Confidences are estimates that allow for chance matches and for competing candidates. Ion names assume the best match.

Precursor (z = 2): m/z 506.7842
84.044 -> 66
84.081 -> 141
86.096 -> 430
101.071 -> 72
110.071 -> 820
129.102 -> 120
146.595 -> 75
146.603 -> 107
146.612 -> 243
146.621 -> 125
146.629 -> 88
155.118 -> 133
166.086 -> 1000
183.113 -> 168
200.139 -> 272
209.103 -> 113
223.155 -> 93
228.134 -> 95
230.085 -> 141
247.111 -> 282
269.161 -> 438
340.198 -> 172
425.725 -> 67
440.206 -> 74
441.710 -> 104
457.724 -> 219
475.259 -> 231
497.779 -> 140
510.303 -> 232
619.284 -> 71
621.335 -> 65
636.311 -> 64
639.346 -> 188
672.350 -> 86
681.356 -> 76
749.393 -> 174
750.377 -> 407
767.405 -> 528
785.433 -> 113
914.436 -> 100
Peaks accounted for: 84.081 -> K-NH3 immonium | 86.096 -> L/I immonium | 110.071 -> H immonium | 200.139 -> a2 | 228.134 -> b2 | 497.779 -> precursor-H2O++ | 672.350 -> y6 | 785.433 -> y7
Ranking:
- NLLKMGHTV (highly likely)
Modified residues: none | Elemental formula: C44H77N13O12S | Precursor error: +0.3 ppm | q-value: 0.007 | Order not shown by the fragments: N1-L2, K4-V9
Likely also present: VM(+15.99)QEGLAHI [z=2] - 247.111 -> b2 | 269.161 -> y2 | 340.198 -> y3 | 510.303 -> y5 | 639.346 -> y6 | 767.405 -> y7 | 914.436 -> y8

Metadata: The sample material stems from Homo sapiens. Conditions of this sample: run type: fraction series; strain: SK-N-MC expressing HLA-A*02:01; material: cells; health: Ewing sarcoma; treatment: interferon gamma; dose: 100 IU/mL; time: 24 h; extract: HLA class I peptides (bb7.2 immunoprecipitation); fraction: 8. Digestion enzyme: none used. Run on Orbitrap Fusion, fragmented with HCD.